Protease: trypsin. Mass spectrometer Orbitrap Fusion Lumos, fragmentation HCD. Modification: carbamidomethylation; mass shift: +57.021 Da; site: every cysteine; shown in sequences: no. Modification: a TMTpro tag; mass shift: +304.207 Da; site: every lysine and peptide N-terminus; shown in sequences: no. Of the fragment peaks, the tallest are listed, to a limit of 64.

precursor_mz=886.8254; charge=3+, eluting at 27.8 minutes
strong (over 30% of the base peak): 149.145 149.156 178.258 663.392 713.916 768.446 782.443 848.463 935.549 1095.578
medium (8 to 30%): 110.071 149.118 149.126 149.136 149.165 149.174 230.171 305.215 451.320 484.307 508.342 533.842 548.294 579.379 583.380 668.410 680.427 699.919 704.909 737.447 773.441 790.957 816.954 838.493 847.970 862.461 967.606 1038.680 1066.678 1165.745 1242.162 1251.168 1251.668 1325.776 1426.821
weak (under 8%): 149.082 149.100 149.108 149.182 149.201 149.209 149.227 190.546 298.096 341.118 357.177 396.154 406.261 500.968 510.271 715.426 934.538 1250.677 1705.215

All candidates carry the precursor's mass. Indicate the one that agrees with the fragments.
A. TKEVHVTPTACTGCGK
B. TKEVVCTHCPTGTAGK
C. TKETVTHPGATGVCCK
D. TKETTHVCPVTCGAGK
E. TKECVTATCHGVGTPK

Select B (TKEVVCTHCPTGTAGK). Matches among the b and y ions: 7 for A, 22 for B, 4 for C, 6 for D and 4 for E.

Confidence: 0.99
Fragment matches: 451.320 -> y1; 508.342 -> y2; 579.379 -> y3; 680.427 -> y4; 737.447 -> y5; 838.493 -> y6; 935.549 -> y7; 1095.578 -> y8; 548.294 -> y8^2; 406.261 -> b1; 967.606 -> b3; 484.307 -> b3^2; 1066.678 -> b4; 533.842 -> b4^2; 1165.745 -> b5; 583.380 -> b5^2; 1325.776 -> b6; 663.392 -> b6^2; 1426.821 -> b7; 713.916 -> b7^2; 782.443 -> b8^2; 862.461 -> b9^2; 704.909 -> b7-H2O^2; 773.441 -> b8-H2O^2; 1038.680 -> a4; 298.096 -> int(HC); 357.177 -> int(PTGT); 110.071 -> H immonium; 305.215 -> whole tag